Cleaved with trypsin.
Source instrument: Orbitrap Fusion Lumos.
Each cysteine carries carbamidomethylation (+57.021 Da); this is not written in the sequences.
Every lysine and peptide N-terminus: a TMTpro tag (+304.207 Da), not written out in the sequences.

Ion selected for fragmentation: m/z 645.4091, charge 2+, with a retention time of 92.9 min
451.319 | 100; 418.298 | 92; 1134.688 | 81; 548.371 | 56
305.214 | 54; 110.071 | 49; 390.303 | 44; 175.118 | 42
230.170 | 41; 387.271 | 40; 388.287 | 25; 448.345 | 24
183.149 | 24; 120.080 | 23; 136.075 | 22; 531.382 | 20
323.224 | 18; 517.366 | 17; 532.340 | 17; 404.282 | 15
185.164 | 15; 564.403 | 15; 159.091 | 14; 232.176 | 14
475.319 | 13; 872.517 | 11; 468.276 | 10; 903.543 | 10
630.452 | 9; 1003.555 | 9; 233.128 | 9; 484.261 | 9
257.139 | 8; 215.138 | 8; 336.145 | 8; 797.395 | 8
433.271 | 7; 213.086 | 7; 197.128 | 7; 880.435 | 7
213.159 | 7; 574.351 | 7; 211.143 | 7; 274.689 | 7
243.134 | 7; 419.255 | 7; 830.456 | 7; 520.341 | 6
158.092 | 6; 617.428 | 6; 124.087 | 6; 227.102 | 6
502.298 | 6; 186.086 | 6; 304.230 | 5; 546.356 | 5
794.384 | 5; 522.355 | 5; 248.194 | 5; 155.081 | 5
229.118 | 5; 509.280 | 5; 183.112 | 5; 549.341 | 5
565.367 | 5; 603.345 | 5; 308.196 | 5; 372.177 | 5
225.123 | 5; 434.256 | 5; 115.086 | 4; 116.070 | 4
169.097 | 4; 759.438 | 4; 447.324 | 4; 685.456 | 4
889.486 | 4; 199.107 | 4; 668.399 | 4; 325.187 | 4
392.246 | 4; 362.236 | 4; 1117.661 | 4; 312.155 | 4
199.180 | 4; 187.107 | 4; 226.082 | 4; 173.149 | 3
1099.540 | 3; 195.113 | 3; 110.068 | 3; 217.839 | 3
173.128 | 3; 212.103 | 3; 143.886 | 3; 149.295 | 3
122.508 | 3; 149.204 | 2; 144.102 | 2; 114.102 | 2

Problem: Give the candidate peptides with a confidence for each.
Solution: ILVGTN[Deamidated]LVR 99%

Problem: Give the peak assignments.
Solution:
418.30	b1
305.21	cleaved tag
390.30	a1
175.12	y1
387.27	y3
531.38	b2
872.52	y8
903.54	b6
630.45	b3
158.09	y1-NH3
502.30	y4
603.35	y5
759.44	y7

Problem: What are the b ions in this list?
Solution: b1, b2, b3 and b6.

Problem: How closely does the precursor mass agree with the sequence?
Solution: Since the calculated m/z is 645.4092, the error works out to -0.2 ppm.

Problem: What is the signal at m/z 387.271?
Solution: The peak at m/z 387.271 comes from y3, that is, the last 3 residues (LVR), charge 1+.

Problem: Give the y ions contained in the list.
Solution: y1, y3, y4, y5, y7 and y8.